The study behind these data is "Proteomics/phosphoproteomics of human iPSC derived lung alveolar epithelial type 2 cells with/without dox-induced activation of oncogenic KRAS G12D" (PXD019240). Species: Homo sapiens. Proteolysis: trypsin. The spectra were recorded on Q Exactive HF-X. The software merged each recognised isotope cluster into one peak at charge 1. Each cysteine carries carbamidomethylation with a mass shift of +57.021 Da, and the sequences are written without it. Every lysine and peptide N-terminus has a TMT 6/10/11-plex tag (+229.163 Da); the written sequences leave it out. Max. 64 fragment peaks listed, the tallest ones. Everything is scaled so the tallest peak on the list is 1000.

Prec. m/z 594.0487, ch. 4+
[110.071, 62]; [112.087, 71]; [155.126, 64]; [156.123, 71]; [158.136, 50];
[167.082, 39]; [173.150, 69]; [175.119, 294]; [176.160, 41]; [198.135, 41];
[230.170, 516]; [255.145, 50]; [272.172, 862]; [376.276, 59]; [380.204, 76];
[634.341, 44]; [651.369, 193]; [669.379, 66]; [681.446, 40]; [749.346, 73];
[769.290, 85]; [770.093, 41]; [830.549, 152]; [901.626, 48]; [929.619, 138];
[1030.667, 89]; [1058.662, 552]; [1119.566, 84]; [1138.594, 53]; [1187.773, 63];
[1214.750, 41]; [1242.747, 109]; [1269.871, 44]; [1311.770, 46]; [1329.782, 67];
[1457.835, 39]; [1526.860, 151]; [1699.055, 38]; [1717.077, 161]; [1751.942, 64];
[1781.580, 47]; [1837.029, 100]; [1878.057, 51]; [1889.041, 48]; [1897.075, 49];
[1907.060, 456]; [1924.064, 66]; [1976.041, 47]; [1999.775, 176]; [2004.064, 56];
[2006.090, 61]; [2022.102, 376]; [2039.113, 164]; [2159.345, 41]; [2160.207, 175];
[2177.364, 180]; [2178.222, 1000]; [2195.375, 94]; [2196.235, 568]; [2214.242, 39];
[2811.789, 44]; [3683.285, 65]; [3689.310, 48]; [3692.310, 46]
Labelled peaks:
mz,ion
272.17,y(2)
1058.66,b(6)
230.17,whole tag
175.12,y(1)
651.37,y(6)-H3PO4
830.55,b(4)
1526.86,b(11)-H3PO4
929.62,b(5)
1242.75,b(8)
1837.03,b(14)-H3PO4
1030.67,a(6)
749.35,y(6)
112.09,R-NH3 immonium
1329.78,b(9)
255.15,y(2)-NH3
901.63,a(5)
1311.77,b(9)-H2O
1214.75,a(8)
1457.84,b(10)
Plausible peptides:
- SVGKVEPSSQS[Phospho]PGRS[Phospho]PR [98%]
PTMs: phosphorylation on S11 and phosphorylation on S15
Formula: C88[13C]8H165N27[15N]2O36P2
Calculated monoisotopic mass: 2372.1656 Da
Intensity explained: 41%
Backbone bonds with an ion: 9 of 16
From protein: ELKS/Rab6-interacting/CAST family member 1 (ERC1, Q8IUD2)
Position in protein: 7-23
Species: Homo sapiens
Measured neutral mass: 2372.166 Da
Order not fixed by the main ion series: S1-K4, P7-S8, P12-S15